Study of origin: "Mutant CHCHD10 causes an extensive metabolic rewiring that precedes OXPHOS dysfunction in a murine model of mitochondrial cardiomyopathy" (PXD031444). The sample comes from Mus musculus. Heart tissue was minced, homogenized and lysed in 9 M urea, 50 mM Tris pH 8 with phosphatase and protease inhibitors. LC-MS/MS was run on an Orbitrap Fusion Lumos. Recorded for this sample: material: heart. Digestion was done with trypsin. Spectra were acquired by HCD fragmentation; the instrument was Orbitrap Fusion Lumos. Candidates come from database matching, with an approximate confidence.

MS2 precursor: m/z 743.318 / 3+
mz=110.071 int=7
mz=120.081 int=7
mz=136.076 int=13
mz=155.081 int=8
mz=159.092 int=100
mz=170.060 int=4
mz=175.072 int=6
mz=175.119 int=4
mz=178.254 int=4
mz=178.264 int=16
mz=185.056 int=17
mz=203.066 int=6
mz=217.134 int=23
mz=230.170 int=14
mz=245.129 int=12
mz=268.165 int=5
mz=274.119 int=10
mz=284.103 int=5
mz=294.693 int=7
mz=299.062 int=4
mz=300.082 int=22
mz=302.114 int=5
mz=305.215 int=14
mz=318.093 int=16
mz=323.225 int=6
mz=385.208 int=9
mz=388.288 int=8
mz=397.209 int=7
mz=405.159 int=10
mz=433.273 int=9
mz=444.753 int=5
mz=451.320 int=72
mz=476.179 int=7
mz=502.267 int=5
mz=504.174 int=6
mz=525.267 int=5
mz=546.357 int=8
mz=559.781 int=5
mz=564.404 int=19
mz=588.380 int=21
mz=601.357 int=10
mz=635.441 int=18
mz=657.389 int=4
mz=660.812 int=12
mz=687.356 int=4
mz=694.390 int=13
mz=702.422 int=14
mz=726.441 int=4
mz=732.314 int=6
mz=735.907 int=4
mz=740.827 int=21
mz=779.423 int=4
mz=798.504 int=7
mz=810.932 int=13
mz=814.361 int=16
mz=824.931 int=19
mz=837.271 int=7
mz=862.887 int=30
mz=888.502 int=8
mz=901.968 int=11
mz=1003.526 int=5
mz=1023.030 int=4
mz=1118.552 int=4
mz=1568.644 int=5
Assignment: DSDWPFC(+57.02)SDDDWNHK(+304.21)
Conf.: very high
Calculated mass: 2226.9237 Da
From protein: Fibrinogen alpha chain (Fga, E9PV24)
Protein positions: 50-64
Organism: Mus musculus
Neutral mass: 2226.932 Da
Order not shown by the fragments: D1-S2, S8-D9
Ion assignments:
ion	m/z
immonium H	110.071
immonium F	120.081
immonium W	159.092
a2	175.072
b2-18	185.056
b2	203.066
int PF-28	217.134
int PF	245.129
int DW-28	274.119
y2^2	294.693
b3-18	300.082
int DW	302.114
cleaved tag	305.215
b3	318.093
int PFC(+57.02)	405.159
y4^2	444.753
y1	451.320
a4	476.179
y5^2	502.267
b4	504.174
y6^2	559.781
y2	588.380
y8^2	660.812
y3	702.422
y9-17^2	732.314
y9^2	740.827
y10^2	814.361
y11^2	862.887
y4	888.502
y5	1003.526
y6	1118.552